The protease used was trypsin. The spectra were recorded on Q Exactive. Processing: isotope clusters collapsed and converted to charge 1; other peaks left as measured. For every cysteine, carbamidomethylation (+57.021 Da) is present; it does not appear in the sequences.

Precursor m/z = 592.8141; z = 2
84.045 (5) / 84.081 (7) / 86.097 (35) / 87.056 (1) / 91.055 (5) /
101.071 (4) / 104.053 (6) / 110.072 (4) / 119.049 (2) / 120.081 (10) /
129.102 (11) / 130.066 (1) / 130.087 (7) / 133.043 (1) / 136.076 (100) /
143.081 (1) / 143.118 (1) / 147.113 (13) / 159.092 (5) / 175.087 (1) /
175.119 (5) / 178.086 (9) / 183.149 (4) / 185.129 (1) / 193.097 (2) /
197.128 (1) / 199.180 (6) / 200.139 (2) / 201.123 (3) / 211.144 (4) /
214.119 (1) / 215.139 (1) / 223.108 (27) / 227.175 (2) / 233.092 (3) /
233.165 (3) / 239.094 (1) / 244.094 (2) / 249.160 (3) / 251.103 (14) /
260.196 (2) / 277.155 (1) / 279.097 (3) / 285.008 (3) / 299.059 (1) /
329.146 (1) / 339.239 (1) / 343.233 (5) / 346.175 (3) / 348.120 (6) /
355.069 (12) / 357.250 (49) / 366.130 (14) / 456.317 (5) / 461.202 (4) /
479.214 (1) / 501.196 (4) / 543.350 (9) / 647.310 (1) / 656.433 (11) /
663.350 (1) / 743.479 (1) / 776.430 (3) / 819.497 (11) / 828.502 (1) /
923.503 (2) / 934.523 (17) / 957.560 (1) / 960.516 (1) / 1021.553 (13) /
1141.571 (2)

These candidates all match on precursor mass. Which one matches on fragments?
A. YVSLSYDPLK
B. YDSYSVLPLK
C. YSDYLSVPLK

Chosen: C (YSDYLSVPLK). In terms of matched b and y ions, the counts are 4 for A, 8 for B and 11 for C.

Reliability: 99%
Fragment assignments:
| m/z | ion |
|---|---|
| 136.076 | imm(Y) |
| 357.250 | y3 |
| 86.097 | imm(L/I) |
| 223.108 | a2 |
| 934.523 | y8 |
| 251.103 | b2 |
| 366.130 | b3 |
| 147.113 | y1 |
| 1021.553 | y9 |
| 129.102 | y1-H2O |
| 656.433 | y6 |
| 819.497 | y7 |
| 543.350 | y5 |
| 130.087 | y1-NH3 |
| 84.081 | imm(K-NH3) |
| 348.120 | b3-H2O |
| 456.317 | y4 |
| 211.144 | int. PL |
| 183.149 | int. PL-CO |
| 279.097 | int. DY |
| 201.123 | int. LS |
| 233.092 | b2-H2O |
| 249.160 | int. YL-CO |
| 260.196 | y2 |
| 277.155 | int. YL |
| 197.128 | int. VP |
| 479.214 | int. SDYL |
| 339.239 | y3-H2O |